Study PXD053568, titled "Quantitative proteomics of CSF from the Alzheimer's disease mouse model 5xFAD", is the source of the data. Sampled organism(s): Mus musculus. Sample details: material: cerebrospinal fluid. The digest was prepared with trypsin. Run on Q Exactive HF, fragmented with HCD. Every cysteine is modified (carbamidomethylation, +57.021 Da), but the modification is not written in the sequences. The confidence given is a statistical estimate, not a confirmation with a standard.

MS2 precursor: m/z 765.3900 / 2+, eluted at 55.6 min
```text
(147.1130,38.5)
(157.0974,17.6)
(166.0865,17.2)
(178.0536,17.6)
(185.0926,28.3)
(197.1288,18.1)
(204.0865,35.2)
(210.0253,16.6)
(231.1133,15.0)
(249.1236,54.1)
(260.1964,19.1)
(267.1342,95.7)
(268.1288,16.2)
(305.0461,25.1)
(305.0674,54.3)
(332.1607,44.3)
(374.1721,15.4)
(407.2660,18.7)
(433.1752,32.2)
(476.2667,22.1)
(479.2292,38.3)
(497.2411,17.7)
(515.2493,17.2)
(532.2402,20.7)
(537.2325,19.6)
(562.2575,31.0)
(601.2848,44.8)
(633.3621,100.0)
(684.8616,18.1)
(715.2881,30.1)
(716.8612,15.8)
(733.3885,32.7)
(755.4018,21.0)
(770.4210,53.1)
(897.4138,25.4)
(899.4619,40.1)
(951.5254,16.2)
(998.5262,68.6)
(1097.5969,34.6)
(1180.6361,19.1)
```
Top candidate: PSTM(ox)VVEHPEFLK
Probability correct: 99%
Calculated mass: 1528.7596 Da; Precursor mass error: +3.8 ppm; Cleavages seen: 10 of 12; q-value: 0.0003; From protein: Gelsolin (Gsn, P13020); Protein positions: 47-59; Stretches of unproven order: T3-M4, P9-E10
Fragment matches: 147.1130 is y1 +K, 260.1964 is y2 +L, 407.2660 is y3 +F, 633.3621 is y5 +PE, 770.4210 is y6 +H, 899.4619 is y7 +E, 998.5262 is y8 +V, 1097.5969 is y9 +V, 716.8612 is y12++ +STM(ox), 185.0926 is b2 +PS, 433.1752 is b4 +TM(ox), 532.2402 is b5 +V, 897.4138 is b8 +VEH, 562.2575 is b10++ +PE, 1180.6361 is y10-CH4SO, 684.8616 is y12-CH4SO++, 268.1288 is b3-H2O, 157.0974 is a2, 733.3885 is prec-CH4SO++, 374.1721 is internal-PEF